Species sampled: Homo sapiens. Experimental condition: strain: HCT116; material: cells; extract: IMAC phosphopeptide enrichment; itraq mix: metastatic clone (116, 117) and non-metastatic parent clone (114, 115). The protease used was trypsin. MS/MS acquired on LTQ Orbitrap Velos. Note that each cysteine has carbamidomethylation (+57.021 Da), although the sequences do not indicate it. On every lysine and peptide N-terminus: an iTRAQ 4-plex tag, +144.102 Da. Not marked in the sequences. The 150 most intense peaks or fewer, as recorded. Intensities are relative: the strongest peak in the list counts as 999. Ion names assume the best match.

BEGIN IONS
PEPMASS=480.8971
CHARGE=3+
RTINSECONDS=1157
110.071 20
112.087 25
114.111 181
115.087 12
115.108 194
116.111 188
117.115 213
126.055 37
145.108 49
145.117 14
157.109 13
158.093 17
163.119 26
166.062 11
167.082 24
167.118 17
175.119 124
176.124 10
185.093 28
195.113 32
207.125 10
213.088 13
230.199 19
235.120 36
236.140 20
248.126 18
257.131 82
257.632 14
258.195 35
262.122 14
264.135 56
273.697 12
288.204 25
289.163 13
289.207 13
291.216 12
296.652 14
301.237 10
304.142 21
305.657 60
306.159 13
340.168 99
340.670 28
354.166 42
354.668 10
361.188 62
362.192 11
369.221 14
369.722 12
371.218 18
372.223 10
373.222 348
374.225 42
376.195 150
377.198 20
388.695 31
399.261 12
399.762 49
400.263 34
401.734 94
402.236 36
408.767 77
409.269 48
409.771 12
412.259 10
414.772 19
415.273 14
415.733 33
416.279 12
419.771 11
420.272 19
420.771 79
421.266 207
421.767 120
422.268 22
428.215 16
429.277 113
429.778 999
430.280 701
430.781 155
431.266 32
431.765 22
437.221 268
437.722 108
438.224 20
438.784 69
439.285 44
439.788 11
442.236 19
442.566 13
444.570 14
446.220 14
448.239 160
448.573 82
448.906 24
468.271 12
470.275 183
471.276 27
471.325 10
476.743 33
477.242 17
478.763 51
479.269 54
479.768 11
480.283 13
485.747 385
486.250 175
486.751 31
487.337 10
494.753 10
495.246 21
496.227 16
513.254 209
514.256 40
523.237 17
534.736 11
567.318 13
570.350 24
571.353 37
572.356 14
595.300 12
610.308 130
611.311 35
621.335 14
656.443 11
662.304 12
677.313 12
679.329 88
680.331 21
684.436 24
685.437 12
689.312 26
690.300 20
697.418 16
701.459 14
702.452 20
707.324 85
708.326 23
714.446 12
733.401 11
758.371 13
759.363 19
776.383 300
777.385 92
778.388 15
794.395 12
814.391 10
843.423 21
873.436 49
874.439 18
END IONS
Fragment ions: 485.747 = y_9-H3PO4++ | 373.222 = b_2 | 776.383 = y_7-H3PO4 | 437.221 = y_8-H3PO4++ | 117.115 = reporter | 513.254 = y_4 | 115.108 = reporter | 116.111 = reporter | 470.275 = b_3 | 114.111 = reporter | 486.250 = y_9-H3PO4++ isotope | 448.239 = precursor-H3PO4+++ | 376.195 = y_3 | 610.308 = y_5 | 175.119 = y_1 | 437.722 = y_8-H3PO4++ isotope | 340.168 = y_6-H3PO4++ | 777.385 = y_7-H3PO4 isotope | 679.329 = y_6-H3PO4 | 448.573 = precursor-H3PO4+++ isotope | 257.131 = y_4++ | 305.657 = y_5++ | 145.108 = whole tag | 873.436 = y_8-H3PO4 | 374.225 = b_2 isotope | 514.256 = y_4 isotope | 235.120 = PH internal | 258.195 = b_1 | 611.311 = y_5 isotope | 195.113 = PP internal | 388.695 = y_7-H3PO4++ | 486.751 = y_9-H3PO4++ 2nd isotope | 185.093 = DP-CO internal | 340.670 = y_6-H3PO4++ isotope | 471.276 = b_3 isotope | 112.087 = imm(R-NH3) | 448.906 = precursor-H3PO4+++ 2nd isotope | 680.331 = y_6-H3PO4 isotope | 495.246 = y_4-H2O | 377.198 = y_3 isotope | 110.071 = imm(H) | 438.224 = y_8-H3PO4++ 2nd isotope | 230.199 = a_1 | 874.439 = y_8-H3PO4 isotope | 248.126 = y_4-H2O++ | 167.118 = PP-CO internal | 158.093 = y_1-NH3 | 496.227 = y_4-NH3 | 778.388 = y_7-H3PO4 2nd isotope | 257.632 = y_4++ isotope | 296.652 = y_5-H2O++ | 306.159 = y_5++ isotope | 213.088 = DP internal | 289.163 = y_2 | 157.109 = y_1-H2O | 534.736 = y_9++ | 733.401 = b_6-H3PO4 | 176.124 = y_1 isotope | 207.125 = PH-CO internal
Best hit: LDPPPS(ph)PHSNR, probability 99%
Formula: C56[13C]3H94N18[15N]O21P
Error: +1.0 ppm
Species: Homo sapiens
Neutral mass: 1439.669 Da
Residues whose order the peaks leave open: P4-S6